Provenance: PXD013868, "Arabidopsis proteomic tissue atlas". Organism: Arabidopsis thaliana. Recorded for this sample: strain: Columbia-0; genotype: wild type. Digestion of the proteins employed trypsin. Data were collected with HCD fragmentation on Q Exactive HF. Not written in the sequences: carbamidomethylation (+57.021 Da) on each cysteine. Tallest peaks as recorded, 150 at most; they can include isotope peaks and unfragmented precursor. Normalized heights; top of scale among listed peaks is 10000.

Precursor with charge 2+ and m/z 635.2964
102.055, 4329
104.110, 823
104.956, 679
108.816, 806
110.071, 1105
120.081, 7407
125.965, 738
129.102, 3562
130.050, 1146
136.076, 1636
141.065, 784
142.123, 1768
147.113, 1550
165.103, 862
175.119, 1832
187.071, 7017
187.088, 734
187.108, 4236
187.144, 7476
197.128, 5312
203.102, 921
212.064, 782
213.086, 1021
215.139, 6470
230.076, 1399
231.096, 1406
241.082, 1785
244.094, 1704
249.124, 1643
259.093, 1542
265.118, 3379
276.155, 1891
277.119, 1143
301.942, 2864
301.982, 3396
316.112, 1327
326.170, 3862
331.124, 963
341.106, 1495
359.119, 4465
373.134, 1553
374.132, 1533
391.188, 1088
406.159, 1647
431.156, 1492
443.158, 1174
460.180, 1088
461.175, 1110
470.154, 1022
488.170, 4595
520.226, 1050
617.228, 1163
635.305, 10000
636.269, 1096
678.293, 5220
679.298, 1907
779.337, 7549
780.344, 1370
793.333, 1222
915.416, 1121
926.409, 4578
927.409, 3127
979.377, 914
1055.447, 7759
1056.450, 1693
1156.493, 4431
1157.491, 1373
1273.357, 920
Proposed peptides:
1) ITEFTGTEDEK (confidence 0.99)
PTMs: none | Chemical formula: C54H84N12O23 | Calculated monoisotopic mass: 1268.5772 Da | Explained intensity: 52% | Bonds covered: 9 of 10 | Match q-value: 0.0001 | Measured neutral mass: 1268.578 Da
Peak labels:
147.113 y1
276.155 y2
391.188 y3
520.226 y4
678.293 y6
779.337 y7
926.409 y8
1055.447 y9
1156.493 y10
215.139 b2
129.102 y1-H2O
197.128 b2-H2O
326.170 b3-H2O
187.144 a2
203.102 TE-CO internal
213.086 TE-H2O internal
231.096 TE internal
249.124 FT internal
277.119 EF internal
102.055 E immonium
120.081 F immonium
679.298 y6 isotope
780.344 y7 isotope
927.409 y8 isotope
1056.450 y9 isotope
1157.491 y10 isotope